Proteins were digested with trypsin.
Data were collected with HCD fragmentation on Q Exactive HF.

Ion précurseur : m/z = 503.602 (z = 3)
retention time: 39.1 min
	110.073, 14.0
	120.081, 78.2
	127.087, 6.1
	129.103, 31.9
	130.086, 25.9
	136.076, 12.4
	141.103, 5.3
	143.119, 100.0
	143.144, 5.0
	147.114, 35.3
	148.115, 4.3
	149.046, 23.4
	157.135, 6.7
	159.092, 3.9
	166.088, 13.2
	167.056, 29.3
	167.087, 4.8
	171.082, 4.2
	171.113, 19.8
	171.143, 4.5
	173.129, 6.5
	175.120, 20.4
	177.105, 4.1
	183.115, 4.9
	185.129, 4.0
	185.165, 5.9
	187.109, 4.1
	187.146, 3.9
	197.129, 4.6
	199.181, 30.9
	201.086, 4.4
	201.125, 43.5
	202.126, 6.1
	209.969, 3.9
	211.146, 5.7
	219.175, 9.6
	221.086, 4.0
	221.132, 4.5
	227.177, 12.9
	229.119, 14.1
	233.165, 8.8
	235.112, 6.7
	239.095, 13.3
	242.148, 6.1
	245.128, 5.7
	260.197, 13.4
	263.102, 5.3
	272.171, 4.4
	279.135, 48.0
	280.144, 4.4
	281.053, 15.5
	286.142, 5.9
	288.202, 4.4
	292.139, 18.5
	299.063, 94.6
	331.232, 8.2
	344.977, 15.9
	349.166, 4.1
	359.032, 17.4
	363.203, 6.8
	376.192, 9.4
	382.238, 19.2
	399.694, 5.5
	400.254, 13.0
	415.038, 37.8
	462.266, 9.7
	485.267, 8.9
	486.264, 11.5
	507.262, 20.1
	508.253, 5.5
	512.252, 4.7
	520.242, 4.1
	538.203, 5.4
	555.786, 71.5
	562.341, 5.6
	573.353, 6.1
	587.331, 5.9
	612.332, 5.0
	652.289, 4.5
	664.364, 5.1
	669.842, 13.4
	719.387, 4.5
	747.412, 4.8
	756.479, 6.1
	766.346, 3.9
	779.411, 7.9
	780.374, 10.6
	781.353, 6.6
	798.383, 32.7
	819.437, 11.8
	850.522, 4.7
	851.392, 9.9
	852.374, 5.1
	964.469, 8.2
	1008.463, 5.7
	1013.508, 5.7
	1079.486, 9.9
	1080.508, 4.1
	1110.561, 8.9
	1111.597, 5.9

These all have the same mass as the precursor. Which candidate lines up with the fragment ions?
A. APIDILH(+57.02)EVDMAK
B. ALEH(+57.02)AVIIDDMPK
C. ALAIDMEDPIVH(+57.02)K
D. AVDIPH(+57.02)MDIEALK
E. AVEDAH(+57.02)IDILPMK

Choice D, AVDIPH(+57.02)MDIEALK.

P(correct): 0.85
Peak identities: {"imm H": 110.073, "y1-H2O": 129.103, "y1-NH3": 130.086, "a2": 143.119, "y1": 147.114, "y1 13C": 148.115, "b2": 171.113, "y2": 260.197, "b3": 286.142, "y3": 331.232, "y8^2": 507.262, "y9^2": 555.786, "y5": 573.353, "y10^2": 612.332, "y11^2": 669.842, "y12^2": 719.387, "y7": 819.437, "y8": 1013.508, "y9": 1110.561}